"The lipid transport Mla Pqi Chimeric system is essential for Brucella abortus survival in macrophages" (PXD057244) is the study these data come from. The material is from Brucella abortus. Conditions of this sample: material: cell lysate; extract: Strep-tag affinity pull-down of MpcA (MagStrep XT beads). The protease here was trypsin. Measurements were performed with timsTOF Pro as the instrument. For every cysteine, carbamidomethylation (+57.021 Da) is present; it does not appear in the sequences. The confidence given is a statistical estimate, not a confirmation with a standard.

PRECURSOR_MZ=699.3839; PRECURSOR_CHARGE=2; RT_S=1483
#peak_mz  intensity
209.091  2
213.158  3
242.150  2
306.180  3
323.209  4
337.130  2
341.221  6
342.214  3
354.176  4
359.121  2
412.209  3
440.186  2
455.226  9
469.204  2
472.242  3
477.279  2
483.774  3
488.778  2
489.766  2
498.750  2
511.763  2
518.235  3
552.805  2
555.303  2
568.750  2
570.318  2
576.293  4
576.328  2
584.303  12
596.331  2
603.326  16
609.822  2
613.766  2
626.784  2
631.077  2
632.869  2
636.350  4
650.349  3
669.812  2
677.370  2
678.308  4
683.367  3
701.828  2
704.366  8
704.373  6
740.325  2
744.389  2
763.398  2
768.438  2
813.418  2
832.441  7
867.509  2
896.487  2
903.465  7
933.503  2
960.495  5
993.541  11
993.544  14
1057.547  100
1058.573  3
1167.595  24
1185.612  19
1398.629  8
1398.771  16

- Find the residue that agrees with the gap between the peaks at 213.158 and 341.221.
  With a residue mass of 128.059, glutamine (Q) matches the gap of 128.063.

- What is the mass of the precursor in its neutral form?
  1396.753 Da, found by subtracting 1.00728 from the m/z and multiplying the difference by 2.

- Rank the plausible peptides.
  VLQPGAQTPM[+15.9949]LAR
Confidence: near certain, 99%
Close rivals: none close

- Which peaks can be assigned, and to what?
  603.326 → y5
704.373 → y6 +T
832.441 → y7 +Q
903.465 → y8 +A
960.495 → y9 +G
1057.547 → y10 +P
1185.612 → y11 +Q
213.158 → b2 +VL
341.221 → b3 +Q
342.214 → y3-NH3
768.438 → y7-CH4SO
472.242 → y9-NH3^2
993.544 → y10-CH4SO
1167.595 → y11-H2O
584.303 → y11-H2O^2
323.209 → b3-H2O
477.279 → b5-H2O
677.370 → b7-NH3
242.150 → LQ internal
354.176 → QPGA internal
455.226 → PGAQT internal

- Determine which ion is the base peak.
  It is y10 at m/z 1057.547: the last 10 residues (PGAQTPMLAR), charge 1+.

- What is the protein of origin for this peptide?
  Catalase (katA, P0A327), residues 79 to 91.

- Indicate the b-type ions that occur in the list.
  b2 and b3.

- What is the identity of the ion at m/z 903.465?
  The m/z 903.465 peak is y8, meaning the last 8 residues (AQTPMLAR), charge 1+.